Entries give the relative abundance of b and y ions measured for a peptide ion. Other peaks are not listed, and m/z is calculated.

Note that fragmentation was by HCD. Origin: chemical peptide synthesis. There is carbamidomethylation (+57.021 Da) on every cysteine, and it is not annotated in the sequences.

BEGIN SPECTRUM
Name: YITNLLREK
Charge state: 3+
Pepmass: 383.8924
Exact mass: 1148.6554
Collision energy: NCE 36
Masse 147.1128 Int. 900 <y1>,
Masse 276.1554 Int. 700 <y2>,
Masse 277.1547 Int. 700 <b2>,
Masse 329.7159 Int. 800 <y5^2+>,
Masse 386.7374 Int. 300 <y6^2+>,
Masse 432.2565 Int. 3798 <y3>,
Masse 437.2613 Int. 900 <y7^2+>,
Masse 437.7609 Int. 300 <b7^2+>,
Masse 545.3406 Int. 9999 <y4>,
Masse 658.4246 Int. 9901 <y5>,
Masse 772.4676 Int. 6699 <y6>,
Masse 873.5153 Int. 5000 <y7>,
Masse 874.5145 Int. 1800 <b7>
END SPECTRUM

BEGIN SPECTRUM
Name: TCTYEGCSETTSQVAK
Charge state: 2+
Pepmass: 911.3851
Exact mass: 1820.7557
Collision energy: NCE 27
Masse 147.1128 Int. 500 <y1>,
Masse 218.1499 Int. 1500 <y2>,
Masse 262.0856 Int. 4599 <b2>,
Masse 317.2183 Int. 1300 <y3>,
Masse 363.1333 Int. 2900 <b3>,
Masse 445.2769 Int. 500 <y4>,
Masse 526.1966 Int. 1200 <b4>,
Masse 532.3090 Int. 1200 <y5>,
Masse 633.3566 Int. 1400 <y6>,
Masse 648.7905 Int. 300 <y12^2+>,
Masse 655.2392 Int. 1300 <b5>,
Masse 712.2607 Int. 300 <b6>,
Masse 730.3221 Int. 500 <y13^2+>,
Masse 734.4043 Int. 1899 <y7>,
Masse 780.8459 Int. 600 <y14^2+>,
Masse 860.8613 Int. 500 <y15^2+>,
Masse 863.4469 Int. 1100 <y8>,
Masse 872.2913 Int. 300 <b7>,
Masse 950.4789 Int. 3000 <y9>,
Masse 1088.3660 Int. 500 <b9>,
Masse 1110.5095 Int. 1999 <y10>,
Masse 1167.5310 Int. 9999 <y11>,
Masse 1296.5736 Int. 5297 <y12>,
Masse 1459.6370 Int. 3798 <y13>,
Masse 1505.5519 Int. 300 <b13>,
Masse 1560.6846 Int. 3300 <y14>
END SPECTRUM

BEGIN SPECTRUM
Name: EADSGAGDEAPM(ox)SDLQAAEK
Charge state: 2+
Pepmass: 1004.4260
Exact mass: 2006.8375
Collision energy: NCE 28
Masse 147.1128 Int. 400 <y1>,
Masse 201.0870 Int. 300 <b2>,
Masse 276.1554 Int. 700 <y2>,
Masse 316.1139 Int. 300 <b3>,
Masse 347.1925 Int. 1300 <y3>,
Masse 403.1460 Int. 200 <b4>,
Masse 418.2296 Int. 1600 <y4>,
Masse 460.1674 Int. 500 <b5>,
Masse 531.2045 Int. 1300 <b6>,
Masse 546.2882 Int. 800 <y5>,
Masse 553.2634 Int. 500 <y10^2+>,
Masse 588.2260 Int. 700 <b7>,
Masse 588.7819 Int. 100 <y11^2+>,
Masse 659.3723 Int. 800 <y6>,
Masse 703.2529 Int. 1200 <b8>,
Masse 774.3992 Int. 400 <y7>,
Masse 774.8459 Int. 300 <y15^2+>,
Masse 803.3567 Int. 700 <y16^2+>,
Masse 832.2955 Int. 1200 <b9>,
Masse 846.8727 Int. 700 <y17^2+>,
Masse 861.4312 Int. 1000 <y8>,
Masse 903.3326 Int. 2700 <b10>,
Masse 1008.4666 Int. 300 <y9>,
Masse 1105.5194 Int. 9999 <y10>,
Masse 1147.4208 Int. 100 <b12>,
Masse 1176.5565 Int. 2700 <y11>,
Masse 1305.5991 Int. 1100 <y12>,
Masse 1349.4797 Int. 100 <b14>,
Masse 1420.6261 Int. 500 <y13>,
Masse 1462.5638 Int. 100 <b15>,
Masse 1477.6475 Int. 1500 <y14>,
Masse 1548.6846 Int. 300 <y15>,
Masse 1605.7061 Int. 200 <y16>
END SPECTRUM

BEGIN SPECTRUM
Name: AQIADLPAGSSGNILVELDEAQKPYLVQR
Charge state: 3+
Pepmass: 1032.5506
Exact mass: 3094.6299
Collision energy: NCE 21
Masse 200.1030 Int. 2375 <b2>,
Masse 313.1870 Int. 1999 <b3>,
Masse 384.2242 Int. 1000 <b4>,
Masse 499.2511 Int. 2500 <b5>,
Masse 612.3351 Int. 6625 <b6>,
Masse 709.3879 Int. 125 <b7>,
Masse 775.4461 Int. 250 <y6>,
Masse 780.4250 Int. 250 <b8>,
Masse 1043.0706 Int. 250 <y18^2+>,
Masse 1086.5865 Int. 250 <y19^2+>,
Masse 1130.1027 Int. 250 <y20^2+>,
Masse 1158.6133 Int. 750 <y21^2+>,
Masse 1194.1318 Int. 375 <y22^2+>,
Masse 1242.6583 Int. 9999 <y23^2+>,
Masse 1299.2003 Int. 625 <y24^2+>,
Masse 1356.7137 Int. 750 <y25^2+>,
Masse 1392.2323 Int. 750 <y26^2+>,
Masse 1448.7744 Int. 250 <y27^2+>
END SPECTRUM

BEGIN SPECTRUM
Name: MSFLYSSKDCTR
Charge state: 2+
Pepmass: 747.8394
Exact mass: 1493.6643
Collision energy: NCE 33
Masse 175.1190 Int. 600 <y1>,
Masse 219.0798 Int. 1400 <b2>,
Masse 276.1666 Int. 200 <y2>,
Masse 366.1482 Int. 3701 <b3>,
Masse 383.6793 Int. 200 <y6^2+>,
Masse 427.1953 Int. 700 <y7^2+>,
Masse 436.1973 Int. 1999 <y3>,
Masse 479.2323 Int. 900 <b4>,
Masse 508.7269 Int. 1899 <y8^2+>,
Masse 551.2242 Int. 1300 <y4>,
Masse 565.2690 Int. 1700 <y9^2+>,
Masse 638.8032 Int. 1700 <y10^2+>,
Masse 679.3192 Int. 1100 <y5>,
Masse 682.3192 Int. 1700 <y11^2+>,
Masse 729.3276 Int. 200 <b6>,
Masse 766.3512 Int. 2700 <y6>,
Masse 853.3832 Int. 8398 <y7>,
Masse 1016.4466 Int. 9999 <y8>,
Masse 1059.4816 Int. 200 <b9>,
Masse 1129.5306 Int. 2900 <y9>,
Masse 1276.5990 Int. 800 <y10>,
Masse 1363.6311 Int. 400 <y11>
END SPECTRUM